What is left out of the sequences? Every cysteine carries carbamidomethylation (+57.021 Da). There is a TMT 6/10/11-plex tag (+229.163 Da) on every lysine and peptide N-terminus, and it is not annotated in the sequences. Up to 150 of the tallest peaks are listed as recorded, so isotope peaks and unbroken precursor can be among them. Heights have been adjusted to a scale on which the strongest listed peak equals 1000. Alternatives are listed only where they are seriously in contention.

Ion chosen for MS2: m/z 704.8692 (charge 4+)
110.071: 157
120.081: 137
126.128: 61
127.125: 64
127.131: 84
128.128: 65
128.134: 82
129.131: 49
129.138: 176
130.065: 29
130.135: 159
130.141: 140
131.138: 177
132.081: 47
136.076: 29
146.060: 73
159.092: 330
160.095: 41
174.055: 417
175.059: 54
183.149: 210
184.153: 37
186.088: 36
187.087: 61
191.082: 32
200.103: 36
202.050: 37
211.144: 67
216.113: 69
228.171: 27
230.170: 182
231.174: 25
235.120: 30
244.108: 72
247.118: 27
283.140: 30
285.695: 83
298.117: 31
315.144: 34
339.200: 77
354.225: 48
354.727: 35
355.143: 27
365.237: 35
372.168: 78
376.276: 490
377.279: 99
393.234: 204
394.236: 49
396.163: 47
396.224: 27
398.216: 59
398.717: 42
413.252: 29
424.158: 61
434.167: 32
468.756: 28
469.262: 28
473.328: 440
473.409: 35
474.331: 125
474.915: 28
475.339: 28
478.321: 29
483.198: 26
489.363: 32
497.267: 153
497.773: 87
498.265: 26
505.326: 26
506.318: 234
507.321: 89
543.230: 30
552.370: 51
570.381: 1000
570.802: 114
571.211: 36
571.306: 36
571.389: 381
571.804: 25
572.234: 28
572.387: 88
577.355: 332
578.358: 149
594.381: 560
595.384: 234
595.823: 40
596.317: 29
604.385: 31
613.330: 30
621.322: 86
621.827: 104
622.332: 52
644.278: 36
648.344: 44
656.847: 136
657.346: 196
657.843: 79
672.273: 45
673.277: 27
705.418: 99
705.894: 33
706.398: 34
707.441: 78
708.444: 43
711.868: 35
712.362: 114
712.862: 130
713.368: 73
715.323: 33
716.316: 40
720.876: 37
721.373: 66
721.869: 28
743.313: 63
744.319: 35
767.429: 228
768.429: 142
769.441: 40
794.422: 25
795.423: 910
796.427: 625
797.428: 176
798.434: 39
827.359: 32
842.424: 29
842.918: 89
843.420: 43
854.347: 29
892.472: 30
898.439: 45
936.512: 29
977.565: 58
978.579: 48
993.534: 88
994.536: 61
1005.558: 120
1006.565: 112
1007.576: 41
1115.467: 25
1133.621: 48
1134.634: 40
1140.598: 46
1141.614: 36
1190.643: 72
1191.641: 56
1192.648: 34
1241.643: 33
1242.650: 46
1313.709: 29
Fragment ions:
376.276 → y1
473.328 → y2
570.381 → y3
285.695 → y3^2
707.441 → y4
354.225 → y4^2
936.512 → y7
468.756 → y7^2
993.534 → y8
497.267 → y8^2
1140.598 → y9
570.802 → y9^2
1241.643 → y10
621.322 → y10^2
656.847 → y11^2
720.876 → y12^2
842.424 → y14^2
393.234 → b1
506.318 → b2
577.355 → b3
795.423 → b4
892.472 → b5
1005.558 → b6
1133.621 → b7
1190.643 → b8
552.370 → y3-H2O
711.868 → y12-H2O^2
712.362 → y12-NH3^2
365.237 → a1
478.321 → a2
767.429 → a4
977.565 → a6
183.149 → PL-CO internal
186.088 → QG internal
200.103 → QA internal
211.144 → PL internal
216.113 → GW-CO internal
235.120 → HP internal
244.108 → GW internal
315.144 → WQ internal
339.200 → PLQ internal
372.168 → QGW internal
396.224 → PLQG internal
110.071 → immonium H
120.081 → immonium F
136.076 → immonium Y
159.092 → immonium W
230.170 → whole tag
126.128 → reporter
127.125 → reporter
127.131 → reporter
128.128 → reporter
128.134 → reporter
129.131 → reporter
129.138 → reporter
130.135 → reporter
130.141 → reporter
131.138 → reporter
160.095 → immonium W isotope
184.153 → PL-CO internal isotope
231.174 → whole tag isotope
354.727 → y4^2 isotope
377.279 → y1 isotope
394.236 → b1 isotope
469.262 → y7^2 isotope
474.331 → y2 isotope
475.339 → y2 2nd isotope
497.773 → y8^2 isotope
507.321 → b2 isotope
571.306 → y9^2 isotope
571.804 → y9^2 2nd isotope
578.358 → b3 isotope
621.827 → y10^2 isotope
622.332 → y10^2 2nd isotope
657.346 → y11^2 isotope
657.843 → y11^2 2nd isotope
708.444 → y4 isotope
712.862 → y12-NH3^2 isotope
713.368 → y12-NH3^2 2nd isotope
768.429 → a4 isotope
796.427 → b4 isotope
797.428 → b4 2nd isotope
798.434 → b4 3rd isotope
994.536 → y8 isotope
1006.565 → b6 isotope
1007.576 → b6 2nd isotope
1134.634 → b7 isotope
1191.641 → b8 isotope
1192.648 → b8 2nd isotope
1242.650 → y10 isotope
Rank 1: YIAW[+31.9898]PLQGWQATFGGGDHPPK
Match confidence: highly likely
PTMs: dioxidation on W4 | Elemental formula: C127[13C]8H192N30[15N]2O34 | Theoretical neutral mass: 2815.4488 Da | Source protein: Glutathione S-transferase class-mu 26 kDa isozyme (P08515) | Protein positions: 198-218 | Protein's organism: Schistosoma japonicum | Residues whose order the peaks leave open: G15-D17

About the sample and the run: Organism(s): Homo sapiens. The digestion used trypsin. Fragment spectra were generated by HCD and measured on Orbitrap Exploris 480.